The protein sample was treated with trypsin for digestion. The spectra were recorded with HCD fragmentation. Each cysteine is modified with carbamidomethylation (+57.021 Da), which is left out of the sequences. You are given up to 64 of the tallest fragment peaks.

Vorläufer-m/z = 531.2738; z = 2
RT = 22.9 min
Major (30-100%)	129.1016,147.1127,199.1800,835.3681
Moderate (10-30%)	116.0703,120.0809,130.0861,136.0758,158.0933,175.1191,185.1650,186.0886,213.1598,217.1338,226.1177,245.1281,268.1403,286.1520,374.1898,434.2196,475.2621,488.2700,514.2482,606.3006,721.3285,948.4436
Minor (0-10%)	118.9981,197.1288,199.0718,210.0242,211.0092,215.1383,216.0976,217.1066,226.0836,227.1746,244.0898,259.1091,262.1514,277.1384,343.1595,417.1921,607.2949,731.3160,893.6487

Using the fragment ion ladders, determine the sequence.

The precursor at m/z 531.2738, charge 2+, has a neutral mass of 1060.533 Da.

For the y series, read from the C-terminus and start from water plus a proton (19.018):
y1 175.1191: +156.1013 = R
y2 262.1514: +87.0323 = S
y4 475.2621: +213.1107 = perhaps G + R, or N + V (order unknown)
y5 606.3006: +131.0385 = M
y6 721.3285: +115.0279 = D
y7 835.3681: +114.0396 = N
y8 948.4436: +113.0755 = L/I
Difference between MH+ and the last y ion: 113.10 = L/I

Result: LLNDM[gap 213.1107]SR, incomplete where a mass is shown. Any L could be I.

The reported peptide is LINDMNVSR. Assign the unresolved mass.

NV weighs 213.111, for the gap of 213.1107.
Its calculated mass is 1060.534 Da, and the precursor gives 1060.533.

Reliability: very strong
Explained peaks:
* 158.0933 = y1-NH3+
* 175.1191 = y1+
* 199.1800 = a2+
* 227.1746 = b2+
* 245.1281 = y2-NH3+
* 262.1514 = y2+
* 343.1595 = internal IND
* 475.2621 = y4+
* 606.3006 = y5+
* 721.3285 = y6+
* 835.3681 = y7+
* 948.4436 = y8+